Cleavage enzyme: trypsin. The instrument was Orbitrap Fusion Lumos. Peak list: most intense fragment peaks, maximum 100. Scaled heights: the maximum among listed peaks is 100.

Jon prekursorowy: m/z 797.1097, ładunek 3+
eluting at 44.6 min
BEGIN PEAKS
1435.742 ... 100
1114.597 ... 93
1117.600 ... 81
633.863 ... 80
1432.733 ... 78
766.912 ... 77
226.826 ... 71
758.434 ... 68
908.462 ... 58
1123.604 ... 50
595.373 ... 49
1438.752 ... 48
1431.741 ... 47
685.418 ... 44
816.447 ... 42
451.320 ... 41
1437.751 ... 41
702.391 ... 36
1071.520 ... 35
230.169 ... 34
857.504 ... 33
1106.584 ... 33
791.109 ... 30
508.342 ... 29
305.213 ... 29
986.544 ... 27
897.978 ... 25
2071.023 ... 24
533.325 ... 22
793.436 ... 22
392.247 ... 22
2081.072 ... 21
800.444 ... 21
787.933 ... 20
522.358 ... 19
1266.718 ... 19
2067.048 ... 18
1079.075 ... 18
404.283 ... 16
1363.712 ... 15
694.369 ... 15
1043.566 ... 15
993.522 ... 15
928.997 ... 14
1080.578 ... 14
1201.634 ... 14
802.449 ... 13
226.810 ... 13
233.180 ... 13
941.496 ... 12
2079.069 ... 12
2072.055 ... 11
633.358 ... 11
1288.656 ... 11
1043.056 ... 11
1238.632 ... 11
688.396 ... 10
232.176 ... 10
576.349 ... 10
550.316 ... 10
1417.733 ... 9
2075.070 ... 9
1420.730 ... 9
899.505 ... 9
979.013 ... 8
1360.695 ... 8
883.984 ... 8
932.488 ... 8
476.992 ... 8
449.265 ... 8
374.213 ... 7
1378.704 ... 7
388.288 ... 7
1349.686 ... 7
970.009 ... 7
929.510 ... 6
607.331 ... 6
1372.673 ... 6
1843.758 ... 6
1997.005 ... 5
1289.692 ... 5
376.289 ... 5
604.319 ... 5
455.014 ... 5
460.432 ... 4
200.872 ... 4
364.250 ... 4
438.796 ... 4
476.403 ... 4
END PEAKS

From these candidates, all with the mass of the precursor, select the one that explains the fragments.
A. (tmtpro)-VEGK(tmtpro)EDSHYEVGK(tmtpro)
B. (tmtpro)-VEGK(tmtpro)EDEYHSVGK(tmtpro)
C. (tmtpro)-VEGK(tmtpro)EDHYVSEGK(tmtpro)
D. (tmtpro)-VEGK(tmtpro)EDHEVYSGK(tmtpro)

D, i.e. (tmtpro)-VEGK(tmtpro)EDHEVYSGK(tmtpro). Matched b and y ions by option: 14 for A, 13 for B, 15 for C and 21 for D.

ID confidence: 99%
Peaks accounted for:
| m/z | ion |
|---|---|
| 305.21 | tag ion |
| 376.29 | a1 |
| 404.28 | b1 |
| 451.32 | y1 |
| 508.34 | y2 |
| 533.33 | b2 |
| 576.35 | b5²⁺ |
| 595.37 | y3 |
| 633.86 | b6²⁺ |
| 702.39 | b7²⁺ |
| 758.43 | y4 |
| 766.91 | b8²⁺ |
| 791.11 | p-H2O³⁺ |
| 816.45 | b9²⁺ |
| 857.50 | y5 |
| 897.98 | b10²⁺ |
| 929.00 | y11²⁺ |
| 932.49 | b11-H2O²⁺ |
| 941.50 | b11²⁺ |
| 970.01 | b12²⁺ |
| 986.54 | y6 |
| 993.52 | y12²⁺ |
| 1106.58 | y7-NH3 |
| 1123.60 | y7 |
| 1238.63 | y8 |
| 1266.72 | b6 |
Probably co-isolated: (tmtpro)-SGTGSVDYAK(tmtpro), charge 2, m/z 796.94; its peaks: b2 449.27, y2 522.36, b3 550.32, y3 685.42, b5 694.37, b6 793.44, y4 800.44, b7 908.46, y7 1043.57, b8 1071.52, y9 1201.63